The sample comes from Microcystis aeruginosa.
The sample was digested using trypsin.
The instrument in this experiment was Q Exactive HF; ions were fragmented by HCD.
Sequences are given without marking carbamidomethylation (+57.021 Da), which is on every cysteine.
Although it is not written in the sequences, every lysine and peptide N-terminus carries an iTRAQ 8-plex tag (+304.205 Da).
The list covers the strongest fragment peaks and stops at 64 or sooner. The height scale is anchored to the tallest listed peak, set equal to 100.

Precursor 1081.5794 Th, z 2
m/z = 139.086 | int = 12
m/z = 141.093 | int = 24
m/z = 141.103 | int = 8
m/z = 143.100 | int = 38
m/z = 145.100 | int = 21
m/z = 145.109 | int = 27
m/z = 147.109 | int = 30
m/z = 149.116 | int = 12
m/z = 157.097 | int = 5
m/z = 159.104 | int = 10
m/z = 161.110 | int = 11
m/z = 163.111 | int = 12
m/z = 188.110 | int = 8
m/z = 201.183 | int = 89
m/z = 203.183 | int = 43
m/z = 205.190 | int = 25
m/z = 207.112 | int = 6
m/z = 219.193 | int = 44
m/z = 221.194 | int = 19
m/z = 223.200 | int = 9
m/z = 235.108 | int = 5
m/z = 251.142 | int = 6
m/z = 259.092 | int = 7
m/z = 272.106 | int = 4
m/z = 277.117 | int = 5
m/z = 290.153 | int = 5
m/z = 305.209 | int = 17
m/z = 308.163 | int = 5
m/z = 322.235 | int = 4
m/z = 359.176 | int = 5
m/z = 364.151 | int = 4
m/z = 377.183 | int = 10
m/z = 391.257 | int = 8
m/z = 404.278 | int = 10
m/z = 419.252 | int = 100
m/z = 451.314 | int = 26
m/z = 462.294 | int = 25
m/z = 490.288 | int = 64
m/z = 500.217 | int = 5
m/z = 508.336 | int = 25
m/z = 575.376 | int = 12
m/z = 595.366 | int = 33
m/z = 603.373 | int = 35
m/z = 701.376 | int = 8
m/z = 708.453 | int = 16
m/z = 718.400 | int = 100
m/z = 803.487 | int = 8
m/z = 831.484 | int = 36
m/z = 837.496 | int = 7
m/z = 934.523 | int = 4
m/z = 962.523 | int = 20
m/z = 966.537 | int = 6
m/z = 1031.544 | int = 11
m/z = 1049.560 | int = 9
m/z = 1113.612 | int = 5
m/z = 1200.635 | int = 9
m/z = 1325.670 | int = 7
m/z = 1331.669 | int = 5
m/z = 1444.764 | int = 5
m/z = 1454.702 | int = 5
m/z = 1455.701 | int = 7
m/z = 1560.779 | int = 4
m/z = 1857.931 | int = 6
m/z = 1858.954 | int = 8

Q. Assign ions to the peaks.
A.
207.112: internal-SF-CO
235.108: internal-SF
259.092: internal-EE
277.117: internal-FE
305.209: whole tag
364.151: internal-SFE
391.257: a1
419.252: b1
451.314: y1
462.294: a2
490.288: b2
508.336: y2
575.376: a3
595.366: y3
603.373: b3
701.376: b4-NH3
708.453: y4
718.400: b4
803.487: a5
831.484: b5
837.496: y5
934.523: a6
962.523: b6
966.537: y6
1031.544: b7-H2O
1049.560: b7
1113.612: y7
1200.635: y8
1325.670: b9
1331.669: y9
1444.764: y10
1454.702: b10
1455.701: b10 13C

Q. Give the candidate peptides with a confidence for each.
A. {"NALDLMSFEELSGK": "very high"}

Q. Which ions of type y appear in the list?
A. y1, y2, y3, y4, y5, y6, y7, y8, y9 and y10.

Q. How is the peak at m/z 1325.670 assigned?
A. m/z: 1325.670 | Ion: b9 | Description: the first 9 residues (NALDLMSFE), charge 1+